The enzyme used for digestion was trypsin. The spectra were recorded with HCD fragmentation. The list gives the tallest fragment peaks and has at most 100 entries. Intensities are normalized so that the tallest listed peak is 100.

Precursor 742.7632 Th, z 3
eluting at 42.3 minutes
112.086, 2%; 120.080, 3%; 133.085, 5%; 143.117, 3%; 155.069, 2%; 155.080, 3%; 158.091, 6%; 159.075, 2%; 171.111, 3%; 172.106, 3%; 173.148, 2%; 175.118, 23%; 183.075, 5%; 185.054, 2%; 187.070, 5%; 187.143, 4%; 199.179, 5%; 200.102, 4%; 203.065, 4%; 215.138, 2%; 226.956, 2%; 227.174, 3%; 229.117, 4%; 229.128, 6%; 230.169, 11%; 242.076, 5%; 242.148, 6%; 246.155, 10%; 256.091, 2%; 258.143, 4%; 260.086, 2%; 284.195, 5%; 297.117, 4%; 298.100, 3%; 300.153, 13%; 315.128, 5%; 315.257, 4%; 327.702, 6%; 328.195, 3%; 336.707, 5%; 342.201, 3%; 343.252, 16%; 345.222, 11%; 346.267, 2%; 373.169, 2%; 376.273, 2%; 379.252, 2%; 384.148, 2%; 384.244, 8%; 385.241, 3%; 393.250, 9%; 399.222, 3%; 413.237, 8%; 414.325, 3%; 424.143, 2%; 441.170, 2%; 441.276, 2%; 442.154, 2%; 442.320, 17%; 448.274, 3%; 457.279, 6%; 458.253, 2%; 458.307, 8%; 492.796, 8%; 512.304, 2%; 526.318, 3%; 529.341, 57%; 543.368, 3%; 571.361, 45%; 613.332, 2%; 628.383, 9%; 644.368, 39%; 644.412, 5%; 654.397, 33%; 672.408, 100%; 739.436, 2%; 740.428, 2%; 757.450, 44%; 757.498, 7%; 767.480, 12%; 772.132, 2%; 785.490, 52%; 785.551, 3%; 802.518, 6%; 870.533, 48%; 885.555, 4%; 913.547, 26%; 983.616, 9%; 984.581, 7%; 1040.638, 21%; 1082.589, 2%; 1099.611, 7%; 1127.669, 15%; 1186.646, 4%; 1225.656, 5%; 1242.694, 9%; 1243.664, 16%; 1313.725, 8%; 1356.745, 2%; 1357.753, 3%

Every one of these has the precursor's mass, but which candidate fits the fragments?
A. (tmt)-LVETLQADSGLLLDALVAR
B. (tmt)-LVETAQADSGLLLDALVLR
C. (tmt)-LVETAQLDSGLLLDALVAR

A, namely (tmt)-LVETLQADSGLLLDALVAR. b and y ions that find a matching peak: 24 for A, 5 for B and 21 for C.

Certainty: 0.99
Ions assigned: 112.09: imm. R-NH3; 143.12: internal-GL-CO; 158.09: y1-NH3; 159.08: internal-AD-CO; 171.11: internal-GL; 172.11: internal-QA-CO; 175.12: y1; 185.05: internal-DS-H2O; 187.07: internal-AD; 187.14: internal-TL-CO; 199.18: internal-LL-CO; 200.10: internal-QA; 203.07: internal-DS; 215.14: internal-TL; 227.17: internal-LL; 229.12: internal-VE; 229.13: y2-NH3; 230.17: tag ion; 242.08: internal-DSG-H2O; 242.15: internal-LQ; 246.16: y2; 258.14: internal-SGL; 260.09: internal-DSG; 284.20: internal-GLL; 300.15: internal-LDA; 315.13: internal-QAD; 315.26: a1; 328.20: y3-NH3; 342.20: internal-LLD; 343.25: b1; 345.22: y3; 373.17: internal-DSGL; 399.22: internal-DALV; 413.24: internal-LLDA; 414.33: a2; 441.28: y4-NH3; 442.32: b2; 458.31: y4; 529.34: y5; 543.37: a3; 571.36: b3; 613.33: y12-NH3^2; 644.37: y6; 644.41: a4; 654.40: b4-H2O; 672.41: b4; 739.44: y7-H2O; 740.43: y7-NH3; 757.45: y7; 757.50: a5; 767.48: b5-H2O; 785.49: b5; 870.53: y8; 885.56: a6; 913.55: b6; 983.62: y9; 984.58: b7; 1040.64: y10; 1082.59: b8-NH3; 1099.61: b8; 1127.67: y11; 1186.65: b9; 1225.66: b10-H2O; 1242.69: y12; 1243.66: b10; 1313.73: y13; 1356.75: b11; 1357.75: b11+i